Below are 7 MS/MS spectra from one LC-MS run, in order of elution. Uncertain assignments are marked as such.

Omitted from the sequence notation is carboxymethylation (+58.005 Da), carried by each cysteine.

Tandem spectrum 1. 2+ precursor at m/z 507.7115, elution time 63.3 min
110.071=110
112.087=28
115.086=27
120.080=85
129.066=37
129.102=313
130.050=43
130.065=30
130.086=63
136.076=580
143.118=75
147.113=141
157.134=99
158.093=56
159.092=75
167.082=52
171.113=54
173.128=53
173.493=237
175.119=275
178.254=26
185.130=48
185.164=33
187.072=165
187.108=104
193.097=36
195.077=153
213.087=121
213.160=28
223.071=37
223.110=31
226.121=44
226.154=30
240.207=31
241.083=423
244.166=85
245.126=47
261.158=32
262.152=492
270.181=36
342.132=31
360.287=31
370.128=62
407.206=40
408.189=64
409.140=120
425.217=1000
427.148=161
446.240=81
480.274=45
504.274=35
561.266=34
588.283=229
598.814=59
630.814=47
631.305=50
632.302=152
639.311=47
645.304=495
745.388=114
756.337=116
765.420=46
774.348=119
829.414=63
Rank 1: [-17.0265]-QEEGYYSR
Match probability: 0.99
Organism: Homo sapiens
Assignments:
- 112.09: immonium R-NH3
- 136.08: immonium Y
- 158.09: y1-NH3
- 175.12: y1
- 187.07: int(EG)
- 213.09: a2
- 223.07: b2-H2O
- 241.08: b2
- 245.13: y2-NH3
- 262.15: y2
- 342.13: a3
- 370.13: b3
- 407.21: y3-H2O
- 408.19: y3-NH3
- 409.14: b4-H2O
- 425.22: y3
- 427.15: b4
- 588.28: y4
- 645.30: y5
- 756.34: y6-H2O
- 774.35: y6

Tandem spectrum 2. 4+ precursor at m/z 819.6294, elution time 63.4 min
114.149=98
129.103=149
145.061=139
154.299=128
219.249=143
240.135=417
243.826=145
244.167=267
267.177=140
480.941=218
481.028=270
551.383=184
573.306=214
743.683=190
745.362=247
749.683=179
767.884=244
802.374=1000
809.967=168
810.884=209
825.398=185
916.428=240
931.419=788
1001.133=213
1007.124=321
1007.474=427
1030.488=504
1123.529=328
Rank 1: GSLGSQGAKDEPEEELQKGM[+15.9949]GTVEGGDQSNPK
Match probability: 0.90
Organism: Homo sapiens
Assignments:
- 129.10: y1-H2O
- 145.06: b2
- 240.14: b3-H2O
- 244.17: y2
- 573.31: y5
- 745.36: y7
- 802.37: y8
- 825.40: b24^3+
- 931.42: y9
- 1030.49: b11
- 1123.53: b22^2+

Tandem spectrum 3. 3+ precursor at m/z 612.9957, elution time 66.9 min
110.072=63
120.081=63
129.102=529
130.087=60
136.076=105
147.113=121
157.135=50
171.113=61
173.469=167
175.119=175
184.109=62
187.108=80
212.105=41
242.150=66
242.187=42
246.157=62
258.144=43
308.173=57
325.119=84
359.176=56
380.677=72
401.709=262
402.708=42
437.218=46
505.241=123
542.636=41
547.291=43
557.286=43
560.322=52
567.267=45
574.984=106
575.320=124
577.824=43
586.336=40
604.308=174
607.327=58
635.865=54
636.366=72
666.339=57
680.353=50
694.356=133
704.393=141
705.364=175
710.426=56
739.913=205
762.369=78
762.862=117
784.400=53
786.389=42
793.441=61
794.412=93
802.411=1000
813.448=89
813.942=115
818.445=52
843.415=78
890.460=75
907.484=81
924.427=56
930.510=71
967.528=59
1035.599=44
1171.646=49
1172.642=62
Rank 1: NPFAHVQLKPTVTNDR
Match probability: 0.99
Organism: Homo sapiens
Assignments:
- 110.07: immonium H
- 120.08: immonium F
- 175.12: y1
- 184.11: a2
- 212.11: b2
- 242.15: int(QL)
- 242.19: int(LK)
- 308.17: int(AHV)
- 359.18: b3
- 401.71: y7^2+
- 505.24: y4
- 542.64: y14^3+
- 567.27: b5
- 574.98: y15^3+
- 575.32: y15^3+ M+1
- 577.82: y10-NH3^2+
- 586.34: y10^2+
- 604.31: y5
- 607.33: p-NH3^3+
- 635.87: y11^2+
- 636.37: y11^2+ M+1
- 666.34: b6
- 680.35: int(PFAHVQ)
- 704.39: y12^2+
- 705.36: y6
- 739.91: y13^2+
- 784.40: y7-H2O
- 802.41: y7
- 813.45: y14^2+
- 813.94: y14^2+ M+1
- 890.46: b8-NH3
- 907.48: b8
- 930.51: y8
- 1171.65: y10
- 1172.64: y10 M+1

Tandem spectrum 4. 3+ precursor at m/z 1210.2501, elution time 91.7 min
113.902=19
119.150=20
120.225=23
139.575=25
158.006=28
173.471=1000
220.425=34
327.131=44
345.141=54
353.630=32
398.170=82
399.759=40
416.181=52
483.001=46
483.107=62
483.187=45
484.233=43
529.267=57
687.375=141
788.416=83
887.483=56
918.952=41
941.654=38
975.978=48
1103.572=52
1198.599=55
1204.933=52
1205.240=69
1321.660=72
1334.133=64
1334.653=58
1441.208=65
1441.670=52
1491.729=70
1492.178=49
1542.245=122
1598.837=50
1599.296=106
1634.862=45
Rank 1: SSSTALTTNVTEQTEKDGDKDVFASEVTPSDLQK
Match probability: 0.60
Assignments:
- 345.14: b4-H2O
- 416.18: b5-H2O
- 529.27: b6-H2O
- 687.38: y6
- 788.42: y7
- 887.48: y8
- 975.98: y18^2+
- 1103.57: y10
- 1321.66: y12
- 1334.13: y24^2+

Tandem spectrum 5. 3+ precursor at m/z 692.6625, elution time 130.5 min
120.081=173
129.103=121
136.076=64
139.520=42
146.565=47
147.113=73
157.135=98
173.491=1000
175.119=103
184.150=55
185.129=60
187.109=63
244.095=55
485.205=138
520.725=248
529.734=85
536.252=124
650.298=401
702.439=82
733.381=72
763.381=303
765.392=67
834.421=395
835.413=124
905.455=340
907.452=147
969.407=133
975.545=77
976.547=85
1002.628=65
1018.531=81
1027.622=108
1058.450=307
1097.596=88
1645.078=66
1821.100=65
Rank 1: APGQLECETAIAALNSCLR
Match probability: 0.90
Organism: Homo sapiens
Assignments:
- 175.12: y1
- 536.25: y4
- 650.30: y5
- 763.38: y6
- 834.42: y7
- 905.46: y8
- 969.41: b9-H2O
- 1018.53: y9
- 1058.45: b10

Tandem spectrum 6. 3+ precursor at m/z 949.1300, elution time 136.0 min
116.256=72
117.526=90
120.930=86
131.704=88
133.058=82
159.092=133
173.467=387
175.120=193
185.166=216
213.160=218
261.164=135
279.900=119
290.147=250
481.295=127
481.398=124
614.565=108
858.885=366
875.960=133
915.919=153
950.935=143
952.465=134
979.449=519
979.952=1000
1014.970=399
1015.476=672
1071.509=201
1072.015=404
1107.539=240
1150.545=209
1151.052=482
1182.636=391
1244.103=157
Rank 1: VIFWSALAGAIPLNGDSEEEANRDDR
Match probability: 0.90
Organism: Homo sapiens
Assignments:
- 159.09: immonium W
- 175.12: y1
- 185.17: a2
- 213.16: b2
- 290.15: y2
- 858.89: y15^2+
- 950.94: y17^2+
- 979.45: y18^2+
- 979.95: y18^2+ M+1
- 1014.97: y19^2+
- 1015.48: y19^2+ M+1
- 1071.51: y20^2+
- 1072.02: y20^2+ M+1
- 1150.55: y22^2+
- 1151.05: y22^2+ M+1

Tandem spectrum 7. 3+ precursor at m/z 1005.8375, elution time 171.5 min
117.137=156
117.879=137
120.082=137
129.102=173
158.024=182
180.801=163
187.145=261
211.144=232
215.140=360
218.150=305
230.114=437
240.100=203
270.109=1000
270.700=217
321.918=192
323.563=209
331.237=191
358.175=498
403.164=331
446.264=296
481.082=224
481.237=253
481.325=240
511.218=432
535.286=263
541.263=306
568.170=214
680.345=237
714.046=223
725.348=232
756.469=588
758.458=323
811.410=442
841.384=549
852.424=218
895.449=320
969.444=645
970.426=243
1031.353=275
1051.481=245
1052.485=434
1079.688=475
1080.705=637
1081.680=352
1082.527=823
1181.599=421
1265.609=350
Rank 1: TLPGDPGSPTDVQLVTQQVIQCAYDIAK
Match probability: 0.90
Organism: Homo sapiens
Assignments:
- 129.10: y1-H2O
- 187.15: a2
- 215.14: b2
- 218.15: y2
- 270.11: int(PGD)
- 331.24: y3
- 358.18: int(TQQ)
- 446.26: y4
- 511.22: int(PGDPGS)
- 541.26: int(PTDVQ)
- 725.35: b8
- 841.38: y7
- 969.44: y8
- 1082.53: y9
- 1181.60: y10
- 1265.61: b13

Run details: Sample species: Homo sapiens. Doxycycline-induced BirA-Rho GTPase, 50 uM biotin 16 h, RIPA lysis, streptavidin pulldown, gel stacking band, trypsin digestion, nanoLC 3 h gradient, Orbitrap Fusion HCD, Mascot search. Experimental condition: material: immortalized podocytes, streptavidin pulldown; treatment: BioID bait Cdc42; genotype: wild type. Digest: trypsin. Which instrument? Orbitrap Fusion.